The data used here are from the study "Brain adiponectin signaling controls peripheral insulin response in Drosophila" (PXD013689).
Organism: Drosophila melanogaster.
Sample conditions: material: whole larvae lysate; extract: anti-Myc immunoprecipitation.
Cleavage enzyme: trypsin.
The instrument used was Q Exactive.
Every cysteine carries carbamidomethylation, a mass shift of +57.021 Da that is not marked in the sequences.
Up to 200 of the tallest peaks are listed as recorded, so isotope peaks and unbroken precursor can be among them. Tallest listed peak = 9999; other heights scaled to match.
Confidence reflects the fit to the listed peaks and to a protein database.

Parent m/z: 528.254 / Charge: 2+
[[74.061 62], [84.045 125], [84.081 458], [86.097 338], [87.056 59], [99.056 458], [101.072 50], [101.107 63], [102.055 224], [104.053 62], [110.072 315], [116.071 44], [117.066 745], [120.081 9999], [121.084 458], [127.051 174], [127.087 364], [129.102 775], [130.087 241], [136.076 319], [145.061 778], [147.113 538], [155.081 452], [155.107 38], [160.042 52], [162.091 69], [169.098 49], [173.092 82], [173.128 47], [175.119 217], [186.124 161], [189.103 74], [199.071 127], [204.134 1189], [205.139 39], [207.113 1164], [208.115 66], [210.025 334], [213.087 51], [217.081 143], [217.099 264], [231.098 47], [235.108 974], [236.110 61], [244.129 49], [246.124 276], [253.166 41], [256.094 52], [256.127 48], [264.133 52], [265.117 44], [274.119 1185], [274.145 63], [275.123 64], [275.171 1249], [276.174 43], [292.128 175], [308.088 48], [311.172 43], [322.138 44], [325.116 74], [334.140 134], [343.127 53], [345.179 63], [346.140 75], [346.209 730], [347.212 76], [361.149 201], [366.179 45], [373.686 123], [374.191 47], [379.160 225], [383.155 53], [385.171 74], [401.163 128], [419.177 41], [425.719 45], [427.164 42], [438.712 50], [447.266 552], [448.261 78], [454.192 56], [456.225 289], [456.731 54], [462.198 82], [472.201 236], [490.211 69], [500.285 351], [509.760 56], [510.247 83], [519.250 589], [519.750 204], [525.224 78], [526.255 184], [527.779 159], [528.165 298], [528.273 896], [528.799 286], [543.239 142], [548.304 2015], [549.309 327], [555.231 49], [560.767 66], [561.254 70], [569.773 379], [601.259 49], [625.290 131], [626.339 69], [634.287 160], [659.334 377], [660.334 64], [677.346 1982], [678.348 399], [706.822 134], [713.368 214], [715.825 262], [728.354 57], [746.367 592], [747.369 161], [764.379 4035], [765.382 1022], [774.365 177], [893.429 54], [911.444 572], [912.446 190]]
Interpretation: GSFSETTAAGK
Confidence: confident
Formula: C44H70N12O18; Theoretical neutral mass: 1054.4931 Da; Intensity explained: 79%; Backbone bonds with an ion: 8 of 10; Measured neutral mass: 1054.493 Da
Fragment assignments: 147.11 y1, 204.13 y2, 275.17 y3, 346.21 y4, 548.30 y6, 677.35 y7, 764.38 y8, 911.44 y9, 456.23 y9 2+, 145.06 b2, 292.13 b3, 379.16 b4, 129.10 y1-H2O, 130.09 y1-NH3, 186.12 y2-H2O, 659.33 y7-H2O, 746.37 y8-H2O, 373.69 y8-H2O 2+, 893.43 y9-H2O, 127.05 b2-H2O, 274.12 b3-H2O, 361.15 b4-H2O, 117.07 a2, 264.13 a3, 519.25 prec-H2O 2+, 155.08 TA-H2O internal, 173.09 TA internal, 199.07 SE-H2O internal, 207.11 SF-CO internal, 213.09 ET-H2O internal, 217.08 SE internal, 217.10 SF-H2O internal, 231.10 ET internal, 235.11 SF internal, 244.13 TAA internal, 322.14 SFS internal, 345.18 TTAA internal, 419.18 SETT internal, 74.06 imm T, 84.05 imm E-H2O, 84.08 imm K-NH3, 101.11 imm K, 102.06 imm E, 120.08 imm F, 121.08 imm F iso1, 205.14 y2 iso1, 208.12 SF-CO internal iso1, 236.11 SF internal iso1, 275.12 b3-H2O iso1, 276.17 y3 iso1, 347.21 y4 iso1, 374.19 y8-H2O 2+ iso1, 456.73 y9 2+ iso1, 519.75 prec-H2O 2+ iso1, 549.31 y6 iso1, 660.33 y7-H2O iso1, 678.35 y7 iso1, 747.37 y8-H2O iso1, 765.38 y8 iso1, 912.45 y9 iso1